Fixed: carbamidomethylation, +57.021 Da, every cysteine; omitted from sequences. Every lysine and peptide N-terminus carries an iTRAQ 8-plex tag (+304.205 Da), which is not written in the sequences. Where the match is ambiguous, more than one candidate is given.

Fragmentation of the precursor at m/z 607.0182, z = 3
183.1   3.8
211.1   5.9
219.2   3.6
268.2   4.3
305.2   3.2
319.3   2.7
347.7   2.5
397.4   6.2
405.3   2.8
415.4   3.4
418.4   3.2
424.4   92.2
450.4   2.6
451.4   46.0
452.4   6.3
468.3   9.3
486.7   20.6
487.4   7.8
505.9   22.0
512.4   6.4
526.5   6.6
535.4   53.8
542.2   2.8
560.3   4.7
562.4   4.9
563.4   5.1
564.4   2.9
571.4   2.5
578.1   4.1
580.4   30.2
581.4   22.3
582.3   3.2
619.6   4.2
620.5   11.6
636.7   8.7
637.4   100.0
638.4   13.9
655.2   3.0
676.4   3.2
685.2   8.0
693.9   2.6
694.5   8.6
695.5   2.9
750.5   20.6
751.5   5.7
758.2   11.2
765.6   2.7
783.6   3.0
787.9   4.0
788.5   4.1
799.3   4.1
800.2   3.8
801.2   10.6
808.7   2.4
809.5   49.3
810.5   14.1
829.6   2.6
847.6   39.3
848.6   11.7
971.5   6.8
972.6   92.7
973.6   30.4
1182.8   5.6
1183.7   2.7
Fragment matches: 451.4 y1 +K | 580.4 y2 +E | 637.4 y3 +G | 319.3 y3^2 | 750.5 y4 +L | 847.6 y5 +P | 424.4 y5^2 | 505.9 y6^2 +Y | 468.3 b1 +Y | 694.5 b3 +IL | 809.5 b4 +D | 972.6 b5 +Y | 486.7 b5^2 | 535.4 b6^2 +P | 1182.8 b7 +L | 562.4 y2-H2O | 829.6 y5-H2O | 452.4 y1 iso1 | 638.4 y3 iso1 | 695.5 b3 iso1 | 751.5 y4 iso1 | 810.5 b4 iso1 | 848.6 y5 iso1 | 973.6 b5 iso1 | 1183.7 b7 iso1
ID: YILDYPLGEK (0.99)
PTMs: only the fixed ones
Precursor error: -3.3 ppm
Bond coverage: 8 of 9
From protein: UTP20 small subunit processome component (Utp20, F1LXT3)
Residues whose order the peaks leave open: none

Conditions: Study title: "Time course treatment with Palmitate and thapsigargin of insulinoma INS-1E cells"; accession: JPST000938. The biological material was derived from Rattus rattus. Conditions of this sample: material: INS-1E insulinoma cells; strain: INS-1E. The enzyme used for digestion was trypsin. Which instrument and fragmentation? LTQ Orbitrap Velos and CID. Fragment tolerance: 0.5 m/z.